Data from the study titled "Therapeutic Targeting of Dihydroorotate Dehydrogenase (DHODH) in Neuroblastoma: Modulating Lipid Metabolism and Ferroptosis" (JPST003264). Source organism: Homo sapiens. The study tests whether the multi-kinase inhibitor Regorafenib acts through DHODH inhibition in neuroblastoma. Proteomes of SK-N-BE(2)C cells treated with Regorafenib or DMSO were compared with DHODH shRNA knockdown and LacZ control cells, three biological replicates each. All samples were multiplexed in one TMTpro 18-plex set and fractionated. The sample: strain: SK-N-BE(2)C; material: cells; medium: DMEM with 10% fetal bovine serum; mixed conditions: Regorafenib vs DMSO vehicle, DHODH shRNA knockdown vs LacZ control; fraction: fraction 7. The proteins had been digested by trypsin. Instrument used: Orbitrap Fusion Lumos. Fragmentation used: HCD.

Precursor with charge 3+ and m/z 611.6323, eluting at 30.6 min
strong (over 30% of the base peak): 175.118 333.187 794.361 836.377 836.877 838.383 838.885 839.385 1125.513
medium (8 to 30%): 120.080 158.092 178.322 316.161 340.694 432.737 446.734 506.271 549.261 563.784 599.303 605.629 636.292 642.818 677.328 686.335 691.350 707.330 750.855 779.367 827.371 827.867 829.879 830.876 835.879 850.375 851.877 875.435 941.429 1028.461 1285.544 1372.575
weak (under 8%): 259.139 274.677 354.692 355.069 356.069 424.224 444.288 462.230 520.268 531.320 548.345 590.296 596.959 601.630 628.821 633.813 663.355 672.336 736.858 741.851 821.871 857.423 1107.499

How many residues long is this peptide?
The peptide is 14 residues long.

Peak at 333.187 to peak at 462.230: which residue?
The difference is 129.043, which corresponds to glutamate (E), residue mass 129.043.

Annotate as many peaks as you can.
y1 (175.118) | y3 (333.187) | y4 (462.230) | y5 (549.261) | y6 (636.292) | y7 (707.330) | y8 (794.361) | y9 (941.429) | y10 (1028.461) | y11 (1125.513) | y12 (1285.544) | y13 (1372.575) | b2 (548.345) | b2++ (274.677) | b3++ (354.692) | b5++ (446.734) | b6++ (520.268) | b7++ (563.784) | b8++ (599.303) | b9++ (642.818) | b10++ (686.335) | b11++ (750.855) | b12++ (779.367) | y1-NH3 (158.092) | y2-NH3 (259.139) | y3-NH3 (316.161) | y11-H2O (1107.499) | b2-NH3 (531.320) | b3-NH3 (691.350) | b5-NH3 (875.435) | b8-H2O++ (590.296) | b9-H2O++ (633.813) | b10-H2O++ (677.328) | b11-H2O++ (741.851) | precursor-H2O+++ (605.629) | imm. F (120.080)

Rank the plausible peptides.
(+304.21)-RSC(+57.02)PSFSASSEGTR
Conf.: 0.99

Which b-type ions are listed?
b2, b3, b5, b6, b7, b8, b9, b10, b11 and b12.